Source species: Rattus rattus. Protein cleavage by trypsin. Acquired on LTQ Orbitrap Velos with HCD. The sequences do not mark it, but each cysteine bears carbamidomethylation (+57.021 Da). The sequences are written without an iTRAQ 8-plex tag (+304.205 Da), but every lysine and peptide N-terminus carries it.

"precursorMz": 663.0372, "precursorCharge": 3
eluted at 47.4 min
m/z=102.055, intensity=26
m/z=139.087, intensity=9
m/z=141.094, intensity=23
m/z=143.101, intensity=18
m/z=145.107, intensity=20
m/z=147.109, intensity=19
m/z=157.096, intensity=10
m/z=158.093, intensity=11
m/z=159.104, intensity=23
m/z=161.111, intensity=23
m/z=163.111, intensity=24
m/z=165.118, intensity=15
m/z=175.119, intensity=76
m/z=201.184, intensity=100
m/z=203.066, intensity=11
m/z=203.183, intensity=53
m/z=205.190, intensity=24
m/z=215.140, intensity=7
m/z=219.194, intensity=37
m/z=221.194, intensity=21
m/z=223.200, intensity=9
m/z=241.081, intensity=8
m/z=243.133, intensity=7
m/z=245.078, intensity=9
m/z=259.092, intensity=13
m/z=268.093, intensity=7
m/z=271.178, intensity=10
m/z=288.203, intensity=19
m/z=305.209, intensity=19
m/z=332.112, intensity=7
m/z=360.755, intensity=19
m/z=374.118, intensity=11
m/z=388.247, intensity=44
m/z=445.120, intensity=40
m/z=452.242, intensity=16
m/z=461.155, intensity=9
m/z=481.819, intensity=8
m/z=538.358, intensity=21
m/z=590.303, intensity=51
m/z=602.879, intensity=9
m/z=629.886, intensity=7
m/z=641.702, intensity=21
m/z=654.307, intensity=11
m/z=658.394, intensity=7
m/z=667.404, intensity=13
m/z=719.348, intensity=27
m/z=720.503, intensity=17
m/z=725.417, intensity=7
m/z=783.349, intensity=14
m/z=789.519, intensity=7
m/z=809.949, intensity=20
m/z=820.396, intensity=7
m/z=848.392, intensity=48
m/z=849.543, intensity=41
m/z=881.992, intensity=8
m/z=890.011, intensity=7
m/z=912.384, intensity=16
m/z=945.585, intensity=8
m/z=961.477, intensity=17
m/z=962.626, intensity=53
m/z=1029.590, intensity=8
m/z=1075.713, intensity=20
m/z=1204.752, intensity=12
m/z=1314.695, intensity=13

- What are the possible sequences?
  - M[+15.9949]SDEEILEKLR, probability 0.99

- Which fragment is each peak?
  175.119 [y1]; 962.626 [y5]; 590.303 [b3-64]; 848.392 [b5-64]; 849.543 [y4]; 719.348 [b4-64]; 102.055 [imm. E]; 641.702 [precursor-64^3]; 538.358 [y6^2]; 1075.713 [y6]; 288.203 [y2]; 305.209 [intact tag]; 360.755 [y3^2]; 720.503 [y3]; 961.477 [b6-64]; 452.242 [b1]; 912.384 [b5]; 783.349 [b4]; 667.404 [y8^2]; 1204.752 [y7]; 374.118 [internal DEE]; 158.093 [y1-17]; 654.307 [b3]; 271.178 [y2-17]; 602.879 [y7^2]; 461.155 [internal SDEE]; 481.819 [y5^2]; 332.112 [internal SDE]; 658.394 [y8-18^2]

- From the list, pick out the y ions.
  y1, y2, y3, y4, y5, y6, y7 and y8.

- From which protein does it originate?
  Serine/threonine-protein kinase PAK 1 (Pak1, P35465, Rattus norvegicus), residues 247 to 257.

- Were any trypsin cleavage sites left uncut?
  1, namely after K9.